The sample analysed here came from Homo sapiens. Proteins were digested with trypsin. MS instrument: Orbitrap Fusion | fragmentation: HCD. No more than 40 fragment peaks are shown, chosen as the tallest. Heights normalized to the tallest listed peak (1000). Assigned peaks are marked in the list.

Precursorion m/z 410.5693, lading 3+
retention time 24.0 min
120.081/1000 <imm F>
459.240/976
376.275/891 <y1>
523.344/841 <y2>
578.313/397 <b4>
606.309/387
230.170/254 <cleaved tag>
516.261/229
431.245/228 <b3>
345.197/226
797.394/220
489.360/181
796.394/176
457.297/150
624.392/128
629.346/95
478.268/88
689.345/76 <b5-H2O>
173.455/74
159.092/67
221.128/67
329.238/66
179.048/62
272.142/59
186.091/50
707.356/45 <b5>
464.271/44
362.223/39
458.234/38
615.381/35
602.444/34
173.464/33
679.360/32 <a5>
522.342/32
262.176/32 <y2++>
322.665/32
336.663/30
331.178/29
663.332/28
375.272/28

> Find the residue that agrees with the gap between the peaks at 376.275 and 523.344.
The distance between the peaks is 147.069, which fits the residue mass of phenylalanine (F), 147.068.

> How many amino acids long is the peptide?
Number of residues: 7.

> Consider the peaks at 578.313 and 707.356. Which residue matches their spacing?
Gap: 129.043 | Match: glutamate (E) | Residue mass: 129.043

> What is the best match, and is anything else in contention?
[TMT6plex]-GGSFEFK[TMT6plex]
Conf.: fairly confident

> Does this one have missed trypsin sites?
Zero.

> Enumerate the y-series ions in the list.
y1 and y2.

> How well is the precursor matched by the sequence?
Referenced to the computed m/z of 410.5692, the error is +0.2 ppm.